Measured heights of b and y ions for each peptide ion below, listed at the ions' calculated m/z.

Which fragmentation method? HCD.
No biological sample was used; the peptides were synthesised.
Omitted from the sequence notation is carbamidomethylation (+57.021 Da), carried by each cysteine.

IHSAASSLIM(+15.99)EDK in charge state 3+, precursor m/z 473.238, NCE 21
<pre>
651.302 / 100.0 <y5>,
538.218 / 66.0 <y4>,
636.300 / 42.0 <b12²⁺>,
654.321 / 38.0 <b7>,
326.155 / 31.0 <y5²⁺>,
767.405 / 26.0 <b8>,
382.697 / 17.0 <y6²⁺>,
764.386 / 15.0 <y6>,
480.257 / 14.0 <b5>,
567.289 / 11.0 <b6>,
384.206 / 7.0 <b8²⁺>,
391.182 / 7.0 <y3>,
426.213 / 7.0 <y7²⁺>,
251.150 / 5.0 <b2>,
262.140 / 5.0 <y2>,
851.418 / 5.0 <y7>,
327.664 / 4.0 <b7²⁺>,
440.748 / 4.0 <b9²⁺>,
147.113 / 3.0 <y1>,
269.613 / 3.0 <y4²⁺>,
409.219 / 3.0 <b4>,
469.729 / 3.0 <y8²⁺>,
284.148 / 2.0 <b6²⁺>,
514.266 / 2.0 <b10²⁺>,
880.489 / 2.0 <b9>
</pre>

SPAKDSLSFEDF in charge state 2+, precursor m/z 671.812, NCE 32
<pre>
166.086 / 100.0 <y1>,
281.113 / 90.0 <y2>,
786.399 / 57.0 <b8>,
699.367 / 39.0 <b7>,
933.468 / 30.0 <b9>,
185.092 / 23.0 <b2>,
499.251 / 19.0 <b5>,
1062.510 / 19.0 <b10>,
586.283 / 16.0 <b6>,
1177.537 / 16.0 <b11>,
256.129 / 14.0 <b3>,
384.224 / 12.0 <b4>,
589.272 / 9.0 <b11²⁺>,
410.156 / 8.0 <y3>,
531.759 / 6.0 <b10²⁺>,
393.703 / 5.0 <b8²⁺>,
628.296 / 5.0 <y11²⁺>,
1158.531 / 5.0 <y10>,
467.237 / 4.0 <b9²⁺>,
557.224 / 3.0 <y4>,
1087.494 / 3.0 <y9>,
644.256 / 2.0 <y5>,
844.372 / 2.0 <y7>,
350.187 / 1.0 <b7²⁺>,
757.340 / 1.0 <y6>
</pre>

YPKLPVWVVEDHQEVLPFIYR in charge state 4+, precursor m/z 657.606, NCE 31
<pre>
695.388 / 100.0 <y5>,
348.197 / 40.0 <y5²⁺>,
822.923 / 29.0 <y13²⁺>,
860.938 / 27.0 <b14²⁺>,
698.424 / 24.0 <b6>,
502.302 / 21.0 <b4>,
598.335 / 21.0 <y4>,
910.473 / 21.0 <b15²⁺>,
872.457 / 16.0 <y14²⁺>,
884.503 / 15.0 <b7>,
451.266 / 14.0 <y3>,
808.472 / 13.0 <y6>,
442.755 / 9.0 <b7²⁺>,
175.119 / 8.0 <y1>,
773.388 / 8.0 <y12²⁺>,
492.289 / 7.0 <b8²⁺>,
651.354 / 7.0 <y10²⁺>,
965.497 / 7.0 <y15²⁺>,
967.015 / 7.0 <b16²⁺>,
1036.583 / 7.0 <y8>,
300.181 / 6.0 <b5²⁺>,
338.182 / 6.0 <y2>,
389.218 / 6.0 <b3>,
708.867 / 5.0 <y11²⁺>,
907.540 / 5.0 <y7>,
1164.641 / 5.0 <y9>,
261.123 / 4.0 <b2>,
709.374 / 4.0 <y17³⁺>,
796.417 / 4.0 <b13²⁺>,
983.571 / 4.0 <b8>,
404.739 / 2.0 <y6²⁺>,
1063.557 / 2.0 <y17²⁺>,
541.823 / 1.0 <b9²⁺>,
574.295 / 1.0 <b14³⁺>
</pre>

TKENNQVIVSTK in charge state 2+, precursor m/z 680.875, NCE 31
<pre>
1131.600 / 100.0 <y10>,
335.193 / 87.0 <y3>,
230.150 / 61.0 <b2>,
434.261 / 54.0 <y4>,
1002.558 / 44.0 <y9>,
630.351 / 38.0 <y11²⁺>,
547.345 / 37.0 <y5>,
248.160 / 28.0 <y2>,
359.193 / 24.0 <b3>,
147.113 / 23.0 <y1>,
814.405 / 21.0 <b7>,
927.489 / 20.0 <b8>,
1026.558 / 20.0 <b9>,
646.413 / 18.0 <y6>,
888.515 / 16.0 <y8>,
1113.590 / 16.0 <b10>,
774.472 / 12.0 <y7>,
715.337 / 8.0 <b6>,
587.278 / 7.0 <b5>,
473.235 / 5.0 <b4>,
407.706 / 4.0 <b7²⁺>,
464.248 / 3.0 <b8²⁺>,
513.783 / 3.0 <b9²⁺>,
1214.638 / 3.0 <b11>
</pre>

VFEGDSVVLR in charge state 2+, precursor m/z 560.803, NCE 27
<pre>
874.463 / 100.0 <y8>,
745.420 / 52.0 <y7>,
247.144 / 34.0 <b2>,
1021.531 / 17.0 <y9>,
511.269 / 12.0 <y9²⁺>,
573.372 / 12.0 <y5>,
688.399 / 7.0 <y6>,
387.271 / 6.0 <y3>,
376.187 / 5.0 <b3>,
288.203 / 4.0 <y2>,
175.119 / 3.0 <y1>,
486.340 / 3.0 <y4>,
437.735 / 1.0 <y8²⁺>,
548.235 / 1.0 <b5>
</pre>

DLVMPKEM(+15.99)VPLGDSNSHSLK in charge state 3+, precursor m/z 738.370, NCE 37
<pre>
229.118 / 100.0 <b2>,
1154.580 / 65.8 <y11>,
944.443 / 58.9 <y9>,
328.187 / 45.2 <b3>,
772.395 / 24.7 <y7>,
1057.527 / 20.5 <y10>,
960.453 / 16.4 <b8>,
484.288 / 15.1 <y4>,
347.229 / 12.3 <y3>,
571.320 / 12.3 <y5>,
813.417 / 12.3 <b7>,
577.794 / 11.0 <y11²⁺>,
887.422 / 9.6 <y8>,
1059.521 / 9.6 <b9>,
147.113 / 8.2 <y1>,
877.941 / 6.8 <y16²⁺>,
459.227 / 5.5 <b4>,
685.363 / 5.5 <y6>,
829.414 / 5.5 <y15²⁺>,
260.197 / 4.1 <y2>,
1253.648 / 4.1 <y12>,
472.725 / 2.7 <y9²⁺>,
529.267 / 2.7 <y10²⁺>,
943.461 / 2.7 <y17²⁺>,
386.701 / 1.4 <y7²⁺>,
865.410 / 1.4 <b16²⁺>,
1400.684 / 1.4 <y13>
</pre>

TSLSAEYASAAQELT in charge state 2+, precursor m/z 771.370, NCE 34
<pre>
120.066 / 100.0 <y1>,
189.087 / 98.3 <b2>,
233.150 / 86.7 <y2>,
589.283 / 58.3 <b6>,
389.203 / 38.3 <b4>,
823.383 / 33.3 <b8>,
981.452 / 33.3 <b10>,
460.240 / 30.0 <b5>,
752.346 / 30.0 <b7>,
302.171 / 23.3 <b3>,
910.415 / 23.3 <b9>,
561.288 / 20.0 <y5>,
490.251 / 18.3 <y4>,
1052.490 / 16.7 <b11>,
362.192 / 10.0 <y3>
</pre>

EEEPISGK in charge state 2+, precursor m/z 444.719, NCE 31
<pre>
291.166 / 100.0 <y3>,
501.303 / 88.0 <y5>,
251.155 / 23.0 <y5²⁺>,
204.134 / 19.0 <y2>,
404.250 / 17.0 <y4>,
147.113 / 14.0 <y1>,
630.346 / 13.0 <y6>,
259.092 / 8.0 <b2>,
759.388 / 4.0 <y7>,
388.135 / 1.0 <b3>
</pre>

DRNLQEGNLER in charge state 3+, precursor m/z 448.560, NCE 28
<pre>
717.353 / 100.0 <y6>,
588.310 / 91.0 <y5>,
386.178 / 79.0 <b3>,
499.262 / 75.0 <b4>,
627.321 / 54.0 <b5>,
531.289 / 34.0 <y4>,
304.162 / 33.0 <y2>,
417.246 / 32.0 <y3>,
175.119 / 29.0 <y1>,
314.164 / 10.0 <b5²⁺>,
756.363 / 10.0 <b6>,
272.135 / 9.0 <b2>,
250.135 / 8.0 <b4²⁺>,
378.685 / 7.0 <b6²⁺>,
813.385 / 6.0 <b7>,
927.428 / 6.0 <b8>,
209.126 / 3.0 <y3²⁺>,
845.411 / 2.0 <y7>,
266.148 / 1.0 <y4²⁺>
</pre>